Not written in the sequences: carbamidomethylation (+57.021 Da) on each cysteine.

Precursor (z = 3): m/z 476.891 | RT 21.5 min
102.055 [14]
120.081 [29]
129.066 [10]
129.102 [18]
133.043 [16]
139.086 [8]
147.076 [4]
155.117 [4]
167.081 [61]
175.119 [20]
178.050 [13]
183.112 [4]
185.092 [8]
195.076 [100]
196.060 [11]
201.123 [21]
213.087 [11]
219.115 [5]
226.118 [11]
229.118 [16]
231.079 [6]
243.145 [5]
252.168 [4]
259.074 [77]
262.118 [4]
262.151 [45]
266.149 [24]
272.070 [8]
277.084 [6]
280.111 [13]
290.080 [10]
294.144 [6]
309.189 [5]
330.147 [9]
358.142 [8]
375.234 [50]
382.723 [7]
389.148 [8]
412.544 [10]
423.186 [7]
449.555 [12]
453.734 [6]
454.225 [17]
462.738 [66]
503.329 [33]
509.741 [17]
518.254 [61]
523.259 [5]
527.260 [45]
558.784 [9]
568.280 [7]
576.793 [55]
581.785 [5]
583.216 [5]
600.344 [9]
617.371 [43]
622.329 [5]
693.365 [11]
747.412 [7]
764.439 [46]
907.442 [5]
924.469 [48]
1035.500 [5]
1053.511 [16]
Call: EM[+15.9949]VECFNKISR [99%]
Bond coverage: 9 of 10 | Protein: Delta(3,5)-Delta(2,4)-dienoyl-CoA isomerase, mitochondrial (ECH1, Q13011) | Location: 88-98 | Species: Homo sapiens | Measured neutral mass: 1427.651 Da | Residues the ladder does not order: E1-M2
Peak identities: 259.074 [b2-H2O] | 462.738 [y7 2+] | 518.254 [y8-H2O 2+] | 576.793 [y9 2+] | 375.234 [y3] | 924.469 [y7] | 764.439 [y6] | 527.260 [y8 2+] | 262.151 [y2] | 617.371 [y5] | 503.329 [y4] | 120.081 [Imm-F] | 201.123 [internal IS] | 175.119 [y1] | 454.225 [y7-NH3 2+] | 1053.511 [y8] | 133.043 [Imm-C(cam)] | 229.118 [internal VE] | 102.055 [a1] | 213.087 [b2-CH4SO] | 290.080 [internal EC] | 600.344 [y5-NH3] | 272.070 [internal EC-H2O] | 358.142 [b3-H2O] | 389.148 [internal VEC] | 382.723 [y6 2+] | 568.280 [y9-NH3 2+] | 747.412 [y6-NH3] | 453.734 [y7-H2O 2+] | 277.084 [b2] | 309.189 [y5 2+] | 1035.500 [y8-H2O] | 907.442 [y7-NH3] | 243.145 [internal NK] | 252.168 [y4 2+] | 183.112 [internal IS-H2O] | 262.118 [internal FN]

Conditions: The biological source of the sample is Homo sapiens. Sample details: material: right atrium biopsy; clinical group: mitral valve regurgitation; fraction: 12. Digest: trypsin. Instrument = Q Exactive; fragmentation = HCD.